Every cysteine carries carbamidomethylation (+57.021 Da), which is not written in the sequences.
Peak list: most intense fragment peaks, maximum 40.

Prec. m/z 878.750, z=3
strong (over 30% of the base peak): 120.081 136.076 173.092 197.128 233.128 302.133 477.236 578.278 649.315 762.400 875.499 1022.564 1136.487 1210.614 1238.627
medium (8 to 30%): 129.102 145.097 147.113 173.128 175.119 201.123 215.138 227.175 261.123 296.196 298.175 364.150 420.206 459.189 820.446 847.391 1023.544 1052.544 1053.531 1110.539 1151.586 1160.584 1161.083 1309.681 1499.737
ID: TAEVNCLSFNPYSEFILATGSADK (firm)
Calculated mass: 2633.2319 Da; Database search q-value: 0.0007; Peptide ends: one end was not made by the enzyme; Residues whose order the peaks leave open: T1-A2, V4-N10, P11-Y12, S21-D23
Assigned peaks:
y8+ 762.40
y7+ 649.32
y6+ 578.28
imm. F 120.08
y12+ 1238.63
y5+ 477.24
y10+ 1022.56
imm. Y 136.08
y9+ 875.50
b3+ 302.13
internal PY-CO 233.13
b2+ 173.09
b10+ 1136.49
a2+ 145.10
y11+ 1151.59
y4+ 420.21
y1-H2O+ 129.10
internal LS 201.12
internal PY 261.12
y1+ 147.11
internal LS-CO 173.13
internal SEF 364.15
internal IL 227.18

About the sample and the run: The sample under study is from Homo sapiens. Recorded for this sample: strain: Flp-In 293 T-REx; material: cells; genotype: BirA*-GR3KR SUMOylation-deficient glucocorticoid receptor (K277,293,703R), tetracycline-inducible; treatment: dexamethasone; time: 6 h; extract: Strep-Tactin biotin pull-down. Digestion: trypsin. The instrument was LTQ Orbitrap Elite, and the fragmentation method was HCD.